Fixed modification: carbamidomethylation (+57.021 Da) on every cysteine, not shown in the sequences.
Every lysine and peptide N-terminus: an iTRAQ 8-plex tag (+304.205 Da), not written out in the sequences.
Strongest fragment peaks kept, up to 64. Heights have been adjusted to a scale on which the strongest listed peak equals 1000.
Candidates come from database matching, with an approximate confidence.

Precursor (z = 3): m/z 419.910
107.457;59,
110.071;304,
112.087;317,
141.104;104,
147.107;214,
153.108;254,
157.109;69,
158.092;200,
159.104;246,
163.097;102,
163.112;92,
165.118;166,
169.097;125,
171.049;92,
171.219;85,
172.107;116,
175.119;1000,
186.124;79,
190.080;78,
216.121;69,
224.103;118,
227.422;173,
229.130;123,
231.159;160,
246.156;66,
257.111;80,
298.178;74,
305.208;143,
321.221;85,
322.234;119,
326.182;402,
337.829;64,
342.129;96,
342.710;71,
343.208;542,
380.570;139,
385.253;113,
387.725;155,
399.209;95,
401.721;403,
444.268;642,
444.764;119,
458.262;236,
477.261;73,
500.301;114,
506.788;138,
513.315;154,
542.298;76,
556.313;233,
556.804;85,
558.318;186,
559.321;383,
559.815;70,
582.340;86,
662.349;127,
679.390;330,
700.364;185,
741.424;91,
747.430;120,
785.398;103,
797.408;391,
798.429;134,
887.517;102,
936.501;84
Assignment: RDLPEPAR
Match confidence: 0.85
Intensity explained: 38%
Backbone bonds with an ion: 4 of 7
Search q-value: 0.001
Measured neutral mass: 1256.708 Da
Order not shown by the fragments: D2-E5
Annotation: R-17 immonium = 112.09; y1-18 = 157.11; y1-17 = 158.09; y3^2 = 172.11; y1 = 175.12; y2-17 = 229.13; b1^2 = 231.16; y2 = 246.16; y3-17 = 326.18; y3 = 343.21; y7^2 = 399.21; b5^2 = 458.26; b6^2 = 506.79; b7^2 = 542.30; b2-17 = 559.32; y7 = 797.41

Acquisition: The sample is from Capra hircus. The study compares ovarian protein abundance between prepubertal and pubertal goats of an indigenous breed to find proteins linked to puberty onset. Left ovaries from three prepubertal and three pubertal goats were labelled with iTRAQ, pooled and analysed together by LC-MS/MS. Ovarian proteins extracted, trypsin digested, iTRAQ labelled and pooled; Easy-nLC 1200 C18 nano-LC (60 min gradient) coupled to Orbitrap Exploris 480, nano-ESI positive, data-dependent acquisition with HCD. Sample details: strain: Anhui white goat; material: ovary; itraq mix: prepubertal and pubertal ovaries. The proteins had been digested by trypsin.